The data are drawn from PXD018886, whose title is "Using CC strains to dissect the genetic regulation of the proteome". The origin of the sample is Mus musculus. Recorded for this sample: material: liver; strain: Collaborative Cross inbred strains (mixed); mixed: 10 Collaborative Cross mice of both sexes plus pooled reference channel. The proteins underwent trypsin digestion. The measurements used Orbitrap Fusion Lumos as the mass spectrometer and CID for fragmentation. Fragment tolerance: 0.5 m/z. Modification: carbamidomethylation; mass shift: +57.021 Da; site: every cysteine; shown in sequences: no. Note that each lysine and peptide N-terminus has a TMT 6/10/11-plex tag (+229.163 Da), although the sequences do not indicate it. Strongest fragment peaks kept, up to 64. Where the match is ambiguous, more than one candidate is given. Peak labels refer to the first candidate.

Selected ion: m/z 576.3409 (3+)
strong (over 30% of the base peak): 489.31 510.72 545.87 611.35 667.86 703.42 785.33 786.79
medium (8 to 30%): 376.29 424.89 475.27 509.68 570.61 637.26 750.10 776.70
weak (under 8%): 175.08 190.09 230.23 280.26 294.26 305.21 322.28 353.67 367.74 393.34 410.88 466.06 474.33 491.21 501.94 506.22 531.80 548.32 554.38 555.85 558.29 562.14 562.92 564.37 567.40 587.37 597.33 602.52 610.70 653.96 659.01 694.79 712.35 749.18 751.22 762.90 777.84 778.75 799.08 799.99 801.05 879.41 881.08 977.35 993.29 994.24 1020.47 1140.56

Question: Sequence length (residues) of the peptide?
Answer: Residues: 10.

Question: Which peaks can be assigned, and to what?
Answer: y1 at 175.08, b1^2 at 294.26, y3 at 393.34, b3^2 at 424.89, b4^2 at 489.31, y4 at 506.22, b5^2 at 545.87, b6^2 at 611.35, y5 at 637.26, b7^2 at 667.86, b8^2 at 703.42, y6 at 750.10, y6 M+1 at 751.22, b9^2 at 776.70, y7 at 879.41, y8 at 993.29, y8 M+1 at 994.24, y9 at 1140.56

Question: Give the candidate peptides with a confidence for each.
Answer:
1. KFNELMIAFR (prob. 99%)

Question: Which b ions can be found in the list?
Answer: b1, b3, b4, b5, b6, b7, b8 and b9.

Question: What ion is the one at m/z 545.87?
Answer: That's b5^2 at m/z 545.87, in other words the first 5 residues (KFNEL), charge 2+.

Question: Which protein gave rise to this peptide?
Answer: NADPH-dependent 3-demethoxyubiquinone 3-hydroxylase, mitochondrial (Coq7, P97478), residues 96 to 105.

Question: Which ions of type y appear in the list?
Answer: y1, y3, y4, y5, y6, y7, y8 and y9.